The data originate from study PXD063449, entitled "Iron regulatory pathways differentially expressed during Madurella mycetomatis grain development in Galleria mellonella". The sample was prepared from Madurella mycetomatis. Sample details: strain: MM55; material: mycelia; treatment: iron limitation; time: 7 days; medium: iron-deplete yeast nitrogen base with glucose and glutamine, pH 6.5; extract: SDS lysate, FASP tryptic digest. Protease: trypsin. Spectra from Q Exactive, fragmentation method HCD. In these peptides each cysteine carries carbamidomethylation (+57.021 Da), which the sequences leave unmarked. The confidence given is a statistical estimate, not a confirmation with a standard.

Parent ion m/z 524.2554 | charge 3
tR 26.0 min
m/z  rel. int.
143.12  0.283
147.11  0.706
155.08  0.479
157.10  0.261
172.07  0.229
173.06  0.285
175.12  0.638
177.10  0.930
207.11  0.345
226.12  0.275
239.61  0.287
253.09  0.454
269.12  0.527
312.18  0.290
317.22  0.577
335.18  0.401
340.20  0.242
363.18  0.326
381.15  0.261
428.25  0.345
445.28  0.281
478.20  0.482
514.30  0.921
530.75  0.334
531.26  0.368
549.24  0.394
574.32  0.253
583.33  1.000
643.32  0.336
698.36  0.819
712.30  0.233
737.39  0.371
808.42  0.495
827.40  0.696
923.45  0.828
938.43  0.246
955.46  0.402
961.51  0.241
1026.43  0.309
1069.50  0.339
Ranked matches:
#1 GDLPGAHDAYEQGLK (0.99)
Intensity explained: 40%
Backbone bonds with an ion: 10 of 14
Taxon: Madurella mycetomatis
Ion assignments: 147.11 y1, 317.22 y3, 445.28 y4, 574.32 y5, 737.39 y6, 808.42 y7, 923.45 y8, 530.75 y9++, 643.32 y12++, 173.06 b2, 428.25 y4-NH3, 226.12 int PGA, 363.18 int PGAH, 381.15 int GAHD, 478.20 int PGAHD, 549.24 int PGAHDA, 531.26 y9++ 13C